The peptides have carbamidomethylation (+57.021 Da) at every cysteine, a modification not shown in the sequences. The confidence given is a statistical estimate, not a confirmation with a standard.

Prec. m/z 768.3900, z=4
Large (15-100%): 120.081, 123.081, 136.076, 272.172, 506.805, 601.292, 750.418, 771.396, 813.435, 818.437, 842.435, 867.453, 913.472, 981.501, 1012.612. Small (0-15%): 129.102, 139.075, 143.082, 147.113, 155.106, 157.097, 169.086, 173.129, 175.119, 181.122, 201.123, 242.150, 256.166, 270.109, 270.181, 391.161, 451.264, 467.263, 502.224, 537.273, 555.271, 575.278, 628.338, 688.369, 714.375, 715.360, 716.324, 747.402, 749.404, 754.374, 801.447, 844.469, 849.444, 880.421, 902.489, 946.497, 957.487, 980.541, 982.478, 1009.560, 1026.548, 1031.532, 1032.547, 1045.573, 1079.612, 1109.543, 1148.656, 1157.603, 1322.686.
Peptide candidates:
1. ASEPGLAQLLVDQIYEN[+0.9840]AMIAAGLVDDPR - favoured, 80%
2. ASEPGLAQLLVDQ[+0.9840]IYENAMIAAGLVDDPR - outside chance, 15%
3. ASEPGLAQLLVDQIYENAMIAAGLVDDPR as its M+1 isotope - outside chance, 5%
Source protein: Heat shock protein 75 kDa, mitochondrial (TRAP1, Q12931)
Protein positions: 659-687
Taxon: Homo sapiens
Peak identities for the leading candidate:
immonium Y 136.076
internal AA 143.082
y1 175.119
internal QL 242.150
internal IAA 256.166
b3-18 270.109
internal GLV 270.181
y2 272.172
internal PGLAQ 467.263
y4 502.224
b6-18 537.273
b6 555.271
y5 601.292
y6 714.375
b8 754.374
y7 771.396
y8 842.435
b9-18 849.444
b9 867.453
y9 913.472
b10 980.541
y10 1026.548
b11 1079.612
y11 1157.603
b13 1322.686

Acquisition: Organism of origin: Homo sapiens. Sample details: run type: fraction series; strain: HEK293; material: cells; fraction: 04. Digest: trypsin. Acquired with HCD fragmentation.